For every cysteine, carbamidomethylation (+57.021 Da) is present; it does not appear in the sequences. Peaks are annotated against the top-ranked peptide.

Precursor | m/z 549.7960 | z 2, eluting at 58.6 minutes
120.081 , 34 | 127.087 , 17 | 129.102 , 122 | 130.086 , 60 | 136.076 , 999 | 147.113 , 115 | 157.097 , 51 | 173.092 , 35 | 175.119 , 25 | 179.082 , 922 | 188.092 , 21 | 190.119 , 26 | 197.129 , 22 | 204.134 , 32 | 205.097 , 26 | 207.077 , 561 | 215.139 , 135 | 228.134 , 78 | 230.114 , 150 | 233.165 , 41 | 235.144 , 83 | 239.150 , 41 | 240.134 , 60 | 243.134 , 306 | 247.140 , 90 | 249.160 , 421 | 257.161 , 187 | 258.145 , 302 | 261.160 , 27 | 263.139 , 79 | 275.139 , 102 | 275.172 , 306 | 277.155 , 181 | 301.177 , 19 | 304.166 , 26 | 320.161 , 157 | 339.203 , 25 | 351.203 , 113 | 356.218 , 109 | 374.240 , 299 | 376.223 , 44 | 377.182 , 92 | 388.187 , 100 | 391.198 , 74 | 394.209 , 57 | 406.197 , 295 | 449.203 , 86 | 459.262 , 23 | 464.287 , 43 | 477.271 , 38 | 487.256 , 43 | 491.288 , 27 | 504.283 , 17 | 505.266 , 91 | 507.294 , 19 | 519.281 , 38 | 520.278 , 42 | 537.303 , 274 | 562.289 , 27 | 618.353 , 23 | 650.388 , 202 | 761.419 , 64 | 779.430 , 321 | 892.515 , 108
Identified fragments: 129.102: y1-H2O; 130.086: y1-NH3; 136.076: imm Y; 147.113: y1; 179.082: a1; 207.077: b1; 215.139: int. IE-CO; 228.134: int. VQ; 235.144: int. YV-CO; 243.134: int. IE; 249.160: int. IY-CO; 257.161: y2-H2O; 258.145: y2-NH3; 263.139: int. YV; 275.172: y2; 277.155: int. IY; 320.161: b2; 356.218: int. IEI; 374.240: y3; 376.223: int. IYV; 388.187: int. EIY-H2O; 391.198: int. YVQ; 406.197: int. EIY; 449.203: b3; 504.283: int. IYVQ; 505.266: int. EIYV; 519.281: int. IEIY; 520.278: y4-NH3; 537.303: y4; 562.289: b4; 650.388: y5; 761.419: y6-H2O; 779.430: y6; 892.515: y7
Proposed sequence: (carb)-YIEIYVQK
Estimated confidence: very strong
Modifications: carbamylation on the N-terminus; Precursor error: +1.6 ppm; Matched intensity: 84%; Backbone bonds with an ion: 7 of 7

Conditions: The sample material stems from Homo sapiens. Sample conditions: clinical group: histologically normal; time: adult; material: monocytes; extract: basic reversed-phase peptide fractionation; method: basic reversed-phase fractionation, LTQ Orbitrap Elite; fraction: 12. Protein digestion was performed with trypsin. Fragmentation was carried out by HCD.